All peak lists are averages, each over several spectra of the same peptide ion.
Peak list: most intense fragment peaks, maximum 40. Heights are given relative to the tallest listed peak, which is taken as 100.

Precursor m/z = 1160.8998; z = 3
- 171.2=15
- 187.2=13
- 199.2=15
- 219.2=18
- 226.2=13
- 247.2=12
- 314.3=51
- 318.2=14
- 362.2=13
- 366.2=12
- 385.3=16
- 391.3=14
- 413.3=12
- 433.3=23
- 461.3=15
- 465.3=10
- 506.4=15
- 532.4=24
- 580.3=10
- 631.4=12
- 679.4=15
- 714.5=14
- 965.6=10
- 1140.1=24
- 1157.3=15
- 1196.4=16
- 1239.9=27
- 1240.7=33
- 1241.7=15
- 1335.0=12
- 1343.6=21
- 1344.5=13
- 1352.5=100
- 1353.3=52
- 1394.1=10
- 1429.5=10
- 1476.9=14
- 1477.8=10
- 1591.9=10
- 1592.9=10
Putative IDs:
1. VVDVFAM[Oxidation]PQSGTGVSVEAVDHVFQTNMLDMLK - probable, 90%
Mods: oxidation on M7
Chemical formula: C152H242N38O49S3
Calculated monoisotopic mass: 3479.6775 Da
Intensity explained: 55%
Stretches of unproven order: F5-M7, P8-Q9, G11-V19, H21-V22, F23-Q24, T25-L28, M30-K32
Interpreted peaks: {"171.2": "a2", "199.2": "b2", "314.3": "b3", "385.3": "a4", "391.3": "y3", "413.3": "b4", "506.4": "y4", "532.4": "a5", "631.4": "b6 or y16+++", "965.6": "y8", "1196.4": "y22++", "1239.9": "y23++", "1240.7": "y10", "1241.7": "y10 iso1", "1352.5": "y25++", "1476.9": "y12", "1477.8": "y12 iso1", "1591.9": "y13", "1592.9": "y13 iso1"}

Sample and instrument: This sample is of Zea mays origin. The method of fragmentation was HCD. Fragment masses are of low resolution, good to about 0.5 m/z.